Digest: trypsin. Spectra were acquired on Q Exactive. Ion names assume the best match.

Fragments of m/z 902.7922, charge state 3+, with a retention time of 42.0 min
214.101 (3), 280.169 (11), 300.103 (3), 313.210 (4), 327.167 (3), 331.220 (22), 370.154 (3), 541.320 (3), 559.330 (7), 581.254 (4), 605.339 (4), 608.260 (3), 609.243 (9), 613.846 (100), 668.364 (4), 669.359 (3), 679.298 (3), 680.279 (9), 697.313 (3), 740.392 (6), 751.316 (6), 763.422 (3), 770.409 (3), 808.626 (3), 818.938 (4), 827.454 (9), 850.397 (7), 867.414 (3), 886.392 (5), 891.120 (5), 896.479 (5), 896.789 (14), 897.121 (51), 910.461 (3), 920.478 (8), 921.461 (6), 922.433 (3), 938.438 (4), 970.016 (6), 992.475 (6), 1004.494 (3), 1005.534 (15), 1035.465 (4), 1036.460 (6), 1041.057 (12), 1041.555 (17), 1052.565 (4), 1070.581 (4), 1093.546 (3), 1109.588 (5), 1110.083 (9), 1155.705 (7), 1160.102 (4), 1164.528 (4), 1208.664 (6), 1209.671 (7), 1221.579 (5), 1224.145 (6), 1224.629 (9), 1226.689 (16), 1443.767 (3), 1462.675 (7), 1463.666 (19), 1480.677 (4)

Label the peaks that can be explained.
331.220 is y2 +RR, 559.330 is y4 +ID, 280.169 is y4 2+, 1226.689 is y11, 613.846 is y11 2+, 763.422 is y14 2+ +LAD, 827.454 is y15 2+ +Q, 920.478 is y17 2+ +AD, 970.016 is y18 2+ +V, 1005.534 is y19 2+ +A, 1041.057 is y20 2+ +A, 1109.588 is y21 2+ +H, 1160.102 is y22 2+ +T, 1224.145 is y24 2+ +GA, 697.313 is b7, 867.414 is b9 +AV, 938.438 is b10 +A, 1480.677 is b15, 313.210 is y2-H2O, 541.320 is y4-H2O, 770.409 is y6-NH3, 1041.555 is y9-NH3, 1208.664 is y11-H2O, 1209.671 is y11-NH3, 605.339 is y11-NH3 2+, 818.938 is y15-NH3 2+, 300.103 is b3-NH3, 370.154 is b4-H2O, 608.260 is b6-H2O, 609.243 is b6-NH3, 679.298 is b7-H2O, 680.279 is b7-NH3, 751.316 is b8-NH3, 850.397 is b9-NH3, 1035.465 is b11-H2O, 1036.460 is b11-NH3, 1164.528 is b12-NH3, 1462.675 is b15-H2O, 1463.666 is b15-NH3, 910.461 is a10, 896.789 is precursor-H2O 3+, 897.121 is precursor-NH3 3+, 327.167 is internal-PASA, 1110.083 is y21 2+ isotope

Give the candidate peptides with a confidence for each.
QMGATHAAVADQLADPASAILDIDRR (99%)

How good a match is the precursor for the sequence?
The m/z calculates to 902.7924, so the error is -0.3 ppm.

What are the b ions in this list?
b7, b9, b10 and b15.

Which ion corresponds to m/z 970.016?
The ion observed at m/z 970.016 is y18 2+. It represents the last 18 residues (VADQLADPASAILDIDRR), charge 2+.